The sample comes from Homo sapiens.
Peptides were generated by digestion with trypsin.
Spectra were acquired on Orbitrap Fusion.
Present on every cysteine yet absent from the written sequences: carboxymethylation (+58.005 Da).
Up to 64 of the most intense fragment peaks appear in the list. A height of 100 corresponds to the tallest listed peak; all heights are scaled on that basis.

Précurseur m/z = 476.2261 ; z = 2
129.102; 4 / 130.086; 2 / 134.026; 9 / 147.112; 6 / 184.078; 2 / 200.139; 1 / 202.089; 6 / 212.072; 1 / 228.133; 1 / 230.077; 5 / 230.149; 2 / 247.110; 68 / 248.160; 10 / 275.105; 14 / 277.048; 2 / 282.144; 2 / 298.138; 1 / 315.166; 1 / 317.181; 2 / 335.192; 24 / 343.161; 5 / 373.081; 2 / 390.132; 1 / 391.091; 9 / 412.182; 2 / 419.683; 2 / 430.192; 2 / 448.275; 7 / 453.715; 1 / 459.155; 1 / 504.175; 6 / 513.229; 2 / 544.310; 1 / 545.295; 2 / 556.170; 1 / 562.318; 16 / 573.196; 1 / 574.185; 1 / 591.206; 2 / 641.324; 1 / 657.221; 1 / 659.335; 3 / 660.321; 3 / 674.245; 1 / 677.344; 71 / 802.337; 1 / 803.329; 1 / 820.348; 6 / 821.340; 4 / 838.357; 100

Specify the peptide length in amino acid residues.
8 residues long.

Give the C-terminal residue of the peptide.
Lysine (K)

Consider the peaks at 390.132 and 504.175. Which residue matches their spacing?
A gap of 114.043 fits asparagine (N), residue mass 114.043.

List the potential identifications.
LCDNLSTK - confident, 99%

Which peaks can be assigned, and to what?
129.102 → y1-H2O+
130.086 → y1-NH3+
147.112 → y1+
200.139 → int NL-CO
228.133 → int NL
230.077 → int DN
230.149 → y2-H2O+
247.110 → a2+
248.160 → y2+
275.105 → b2+
277.048 → int CD
315.166 → int NLS
317.181 → y3-H2O+
335.192 → y3+
343.161 → int DNL
390.132 → b3+
391.091 → int CDN
419.683 → y7++
430.192 → int DNLS
448.275 → y4+
504.175 → b4+
544.310 → y5-H2O+
545.295 → y5-NH3+
562.318 → y5+
659.335 → y6-H2O+
660.321 → y6-NH3+
677.344 → y6+
820.348 → y7-H2O+
821.340 → y7-NH3+
838.357 → y7+

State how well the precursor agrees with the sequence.
We calculate m/z 476.2262, so the error is -0.3 ppm.

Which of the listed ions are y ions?
y1, y2, y3, y4, y5, y6 and y7.

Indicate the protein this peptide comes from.
Vitamin D-binding protein (GC, P02774), residues 285 to 292 (shared; other genes: 1).